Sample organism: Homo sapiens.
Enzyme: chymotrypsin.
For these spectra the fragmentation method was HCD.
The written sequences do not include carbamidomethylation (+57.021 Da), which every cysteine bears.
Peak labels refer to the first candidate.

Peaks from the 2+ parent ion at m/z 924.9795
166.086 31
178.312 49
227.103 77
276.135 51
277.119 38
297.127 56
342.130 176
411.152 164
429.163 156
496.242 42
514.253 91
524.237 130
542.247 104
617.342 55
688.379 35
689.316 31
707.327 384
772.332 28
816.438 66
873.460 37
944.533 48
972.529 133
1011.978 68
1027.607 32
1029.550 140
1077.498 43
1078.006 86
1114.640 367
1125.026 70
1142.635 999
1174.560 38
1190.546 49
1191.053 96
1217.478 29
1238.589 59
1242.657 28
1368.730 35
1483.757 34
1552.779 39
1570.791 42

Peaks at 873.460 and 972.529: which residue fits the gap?
A difference of 99.069 is observed; it matches valine (V), residue mass 99.068.

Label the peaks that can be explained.
166.086  y1 +F
707.327  y6
617.342  b5
688.379  b6 +A
816.438  b7 +Q
873.460  b8 +G
972.529  b9 +V
1029.550  b10 +G
1142.635  b11 +I
1368.730  b13 +PE
1483.757  b14 +D
1570.791  b15 +S
689.316  y6-H2O
1552.779  b15-H2O
944.533  a9
1114.640  a11
227.103  int. PE
342.130  int. PED
429.163  int. PEDS
542.247  int. PEDSI

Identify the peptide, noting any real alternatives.
  DFRVVAQGVGIPEDSIF: near certain

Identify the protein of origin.
Protein AMBP (AMBP, P02760), residues 164 to 180.

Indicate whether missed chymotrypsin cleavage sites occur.
Number missed: 1, directly after F2.